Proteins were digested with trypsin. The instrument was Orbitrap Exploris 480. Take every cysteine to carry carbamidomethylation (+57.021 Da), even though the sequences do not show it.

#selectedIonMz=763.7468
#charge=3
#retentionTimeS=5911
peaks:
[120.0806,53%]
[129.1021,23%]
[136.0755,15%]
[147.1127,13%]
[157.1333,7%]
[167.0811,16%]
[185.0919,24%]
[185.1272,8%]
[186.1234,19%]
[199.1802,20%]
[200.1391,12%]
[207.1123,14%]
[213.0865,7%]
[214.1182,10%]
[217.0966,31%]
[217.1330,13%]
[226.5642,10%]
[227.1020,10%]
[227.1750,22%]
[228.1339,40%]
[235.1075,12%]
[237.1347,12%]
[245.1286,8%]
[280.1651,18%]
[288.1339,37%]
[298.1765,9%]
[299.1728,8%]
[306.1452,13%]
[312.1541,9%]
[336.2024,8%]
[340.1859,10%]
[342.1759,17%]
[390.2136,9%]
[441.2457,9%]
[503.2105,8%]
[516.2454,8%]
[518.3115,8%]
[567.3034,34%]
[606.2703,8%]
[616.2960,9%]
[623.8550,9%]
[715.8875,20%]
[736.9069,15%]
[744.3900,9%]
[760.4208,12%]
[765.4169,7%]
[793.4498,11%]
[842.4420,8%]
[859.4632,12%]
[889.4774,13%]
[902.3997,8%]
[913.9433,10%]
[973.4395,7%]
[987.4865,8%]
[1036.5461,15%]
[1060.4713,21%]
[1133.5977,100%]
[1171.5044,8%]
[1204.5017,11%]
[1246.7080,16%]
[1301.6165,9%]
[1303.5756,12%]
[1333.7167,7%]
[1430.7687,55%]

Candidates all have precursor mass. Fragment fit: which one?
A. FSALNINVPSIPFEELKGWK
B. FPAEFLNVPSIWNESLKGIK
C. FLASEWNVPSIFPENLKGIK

Pick A, FSALNINVPSIPFEELKGWK. Counting the matched b and y ions gives 14 for A, 2 for B and 1 for C.

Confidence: 99%
Fragment matches: 147.1127 -> y1, 390.2136 -> y3, 518.3115 -> y4, 889.4774 -> y7, 1036.5461 -> y8, 1133.5977 -> y9, 567.3034 -> y9++, 1333.7167 -> y11, 1430.7687 -> y12, 715.8875 -> y12++, 765.4169 -> y13++, 235.1075 -> b2, 306.1452 -> b3, 859.4632 -> b8, 129.1021 -> y1-H2O, 217.0966 -> b2-H2O, 288.1339 -> b3-H2O, 516.2454 -> b5-NH3, 842.4420 -> b8-NH3, 207.1123 -> a2, 157.1333 -> internal-AL-CO, 167.0811 -> internal-PS-H2O, 185.0919 -> internal-PS, 185.1272 -> internal-AL, 186.1234 -> internal-KG, 200.1391 -> internal-LN-CO, 214.1182 -> internal-NV, 217.1330 -> internal-PF-CO, 228.1339 -> internal-LN, 245.1286 -> internal-PF, 280.1651 -> internal-PSI-H2O, 298.1765 -> internal-PSI, 299.1728 -> internal-ALN, 342.1759 -> internal-NIN, 441.2457 -> internal-NINV, 503.2105 -> internal-PFEE, 616.2960 -> internal-PFEEL, 744.3900 -> internal-PFEELK, 120.0806 -> imm(F)
Apparently also in the isolation window: ILLQSAGSWYFDK (2+), giving 227.1750 -> b2, 902.3997 -> y7, 973.4395 -> y8, 1060.4713 -> y9, 1301.6165 -> y11